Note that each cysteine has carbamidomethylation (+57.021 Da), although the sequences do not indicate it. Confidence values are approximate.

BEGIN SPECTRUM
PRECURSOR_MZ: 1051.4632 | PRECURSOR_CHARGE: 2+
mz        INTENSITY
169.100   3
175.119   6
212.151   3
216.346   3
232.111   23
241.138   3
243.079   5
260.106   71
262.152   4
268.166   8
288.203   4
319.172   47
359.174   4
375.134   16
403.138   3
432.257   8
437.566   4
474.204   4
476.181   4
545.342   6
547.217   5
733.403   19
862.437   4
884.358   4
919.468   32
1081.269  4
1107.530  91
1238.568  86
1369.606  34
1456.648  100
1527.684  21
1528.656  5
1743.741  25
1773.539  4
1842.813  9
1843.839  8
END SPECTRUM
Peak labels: 175.119 is y1+, 262.152 is y2+, 319.172 is y3+, 432.257 is y4+, 545.342 is y5+, 733.403 is y7+, 862.437 is y8+, 919.468 is y9+, 1107.530 is y11+, 1238.568 is y12+, 1369.606 is y13+, 1456.648 is y14+, 1527.684 is y15+, 1743.741 is y17+, 1842.813 is y18+, 260.106 is b2+, 359.174 is b3+, 474.204 is b4+, 232.111 is a2+, 375.134 is internal CVD, 476.181 is internal CVDT
Proposed peptides:
* VCVDTASMMGMGEGMLIGSR (99%)
Theoretical neutral mass: 2100.9135 Da; Backbone bonds with an ion: 16 of 19; Organism: Nitrososphaera viennensis; Neutral mass: 2100.912 Da; Order not shown by the fragments: V1-C2, G10-M11, G14-M15

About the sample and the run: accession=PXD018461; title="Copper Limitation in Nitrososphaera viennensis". The sample is from Nitrososphaera viennensis EN76. Experimental condition: strain: EN76; material: cells; treatment: copper limitation (TETA chelator); time: 13 days; extract: TRIzol protein extract. Protein cleavage by trypsin. Spectra from Q Exactive Plus. Processing: isotope clusters collapsed and converted to charge 1; other peaks left as measured.